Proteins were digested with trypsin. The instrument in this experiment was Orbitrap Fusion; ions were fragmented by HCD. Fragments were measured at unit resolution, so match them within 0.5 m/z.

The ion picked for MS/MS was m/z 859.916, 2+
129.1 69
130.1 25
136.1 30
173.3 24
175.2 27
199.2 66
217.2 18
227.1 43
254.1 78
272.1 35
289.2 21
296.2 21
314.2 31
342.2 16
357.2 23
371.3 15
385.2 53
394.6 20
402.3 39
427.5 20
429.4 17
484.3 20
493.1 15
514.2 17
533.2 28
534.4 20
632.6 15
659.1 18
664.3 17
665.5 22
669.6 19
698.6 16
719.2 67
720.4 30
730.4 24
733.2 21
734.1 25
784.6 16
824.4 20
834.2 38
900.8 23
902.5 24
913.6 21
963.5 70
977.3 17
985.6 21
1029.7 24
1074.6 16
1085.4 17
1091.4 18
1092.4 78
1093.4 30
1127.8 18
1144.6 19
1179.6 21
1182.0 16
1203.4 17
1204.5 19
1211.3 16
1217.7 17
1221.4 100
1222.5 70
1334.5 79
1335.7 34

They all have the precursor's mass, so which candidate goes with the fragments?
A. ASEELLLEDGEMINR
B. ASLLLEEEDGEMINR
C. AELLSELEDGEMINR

The answer is ASLLLEEEDGEMINR, option B. Per candidate, the matched b and y ions number 8 for A, 13 for B and 11 for C.

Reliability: 99%
Labelled peaks:
1221.4  y10
1334.5  y11
1092.4  y9
254.1  b3-H2O
963.5  y8
1222.5  y10 iso1
719.2  y6
385.2  b4
402.3  y3
834.2  y7
272.1  b3
1335.7  y11 iso1
720.4  y6 iso1
1093.4  y9 iso1
533.2  y4
175.2  y1
357.2  a4
289.2  y2
824.4  y14 2+
1204.5  y10-NH3
1203.4  y10-H2O